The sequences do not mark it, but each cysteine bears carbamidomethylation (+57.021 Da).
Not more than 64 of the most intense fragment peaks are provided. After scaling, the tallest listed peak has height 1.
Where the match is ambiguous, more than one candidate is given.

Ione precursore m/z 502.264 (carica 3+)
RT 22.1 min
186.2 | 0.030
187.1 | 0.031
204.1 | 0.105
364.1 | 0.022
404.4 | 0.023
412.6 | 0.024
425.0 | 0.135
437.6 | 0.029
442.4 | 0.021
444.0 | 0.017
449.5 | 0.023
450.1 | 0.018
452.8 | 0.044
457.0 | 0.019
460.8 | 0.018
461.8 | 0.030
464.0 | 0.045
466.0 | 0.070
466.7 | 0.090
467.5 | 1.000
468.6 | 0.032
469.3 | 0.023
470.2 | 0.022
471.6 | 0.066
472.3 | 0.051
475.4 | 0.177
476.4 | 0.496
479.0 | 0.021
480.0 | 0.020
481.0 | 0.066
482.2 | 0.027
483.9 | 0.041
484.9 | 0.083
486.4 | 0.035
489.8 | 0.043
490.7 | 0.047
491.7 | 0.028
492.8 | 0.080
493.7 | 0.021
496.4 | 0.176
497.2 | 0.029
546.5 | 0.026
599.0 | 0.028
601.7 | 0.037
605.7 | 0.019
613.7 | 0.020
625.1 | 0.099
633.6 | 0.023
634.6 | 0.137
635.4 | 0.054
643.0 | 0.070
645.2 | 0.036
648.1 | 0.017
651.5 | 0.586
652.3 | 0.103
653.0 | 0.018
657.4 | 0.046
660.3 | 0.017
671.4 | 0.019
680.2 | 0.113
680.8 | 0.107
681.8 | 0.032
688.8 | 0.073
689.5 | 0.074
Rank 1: KQGEVDYLRPDGK
ID confidence: high, 99%
Runners-up: none close
Modifications: none | Molecular formula: C65H105N19O22 | Monoisotopic mass: 1503.7682 Da | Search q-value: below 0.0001 | Protein's organism: Eubacterium limosum | Order not shown by the fragments: K1-Q2, G3-D6, Y7-L8, R9-D11, G12-K13
Identified fragments:
- 204.1: y2+
- 425.0: y7++
- 467.5: b8++
- 496.4: parent-H2O+++
- 625.1: y11++
- 651.5: b11++
- 657.4: b6+
- 680.2: b12++ or y12-H2O++

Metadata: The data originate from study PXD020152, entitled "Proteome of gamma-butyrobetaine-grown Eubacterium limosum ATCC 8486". Biological source: Eubacterium limosum. Proteolytic enzyme: trypsin. The data come from Orbitrap Fusion. The fragment scans are low resolution (about ±0.5 m/z).